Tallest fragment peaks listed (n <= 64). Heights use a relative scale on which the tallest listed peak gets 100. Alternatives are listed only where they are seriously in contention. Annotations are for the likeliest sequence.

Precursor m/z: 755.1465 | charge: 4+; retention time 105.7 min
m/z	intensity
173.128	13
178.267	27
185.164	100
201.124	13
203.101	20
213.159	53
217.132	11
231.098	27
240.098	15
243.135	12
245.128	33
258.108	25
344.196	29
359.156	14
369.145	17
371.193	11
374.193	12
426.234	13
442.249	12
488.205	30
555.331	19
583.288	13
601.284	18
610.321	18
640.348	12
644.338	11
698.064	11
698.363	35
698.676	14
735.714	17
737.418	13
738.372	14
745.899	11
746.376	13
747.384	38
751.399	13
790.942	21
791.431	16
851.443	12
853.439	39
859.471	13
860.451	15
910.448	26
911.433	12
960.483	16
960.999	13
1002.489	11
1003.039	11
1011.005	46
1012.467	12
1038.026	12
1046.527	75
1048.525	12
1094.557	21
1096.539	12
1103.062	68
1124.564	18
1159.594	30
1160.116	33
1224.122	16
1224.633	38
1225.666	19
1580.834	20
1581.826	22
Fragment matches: 173.128 is internal VT-CO, 185.164 is a2, 201.124 is internal VT, 203.101 is internal TE-CO, 213.159 is b2, 217.132 is internal PF-CO, 231.098 is internal TE, 240.098 is internal EQ-H2O, 243.135 is internal EI, 245.128 is internal PF, 258.108 is internal EQ, 359.156 is internal TEQ, 371.193 is internal QEI, 374.193 is y6²⁺, 610.321 is y5, 735.714 is y19³⁺, 747.384 is y6, 790.942 is y13²⁺, 859.471 is y14²⁺, 910.448 is y7, 960.483 is y16²⁺, 1002.489 is y17-NH3²⁺, 1011.005 is y17²⁺, 1038.026 is y18-NH3²⁺, 1046.527 is y18²⁺, 1094.557 is y19-NH3²⁺, 1103.062 is y19²⁺, 1124.564 is y9, 1159.594 is y20²⁺, 1224.122 is y21²⁺, 1224.633 is y21²⁺ M+1, 1580.834 is y13, 1581.826 is y13 M+1
Shortlist:
#1 VLTEQEILATSDHPFIVTLYHSFQTK: very strong, 99%
Modifications: none
Calculated monoisotopic mass: 3016.5546 Da
Share of listed intensity explained: 63%
Backbone bonds with an ion: 13 of 25
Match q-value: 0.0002

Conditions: Conditions of this sample: organism: Saccharomyces cerevisiae. enzyme=trypsin. Spectra were acquired by HCD fragmentation.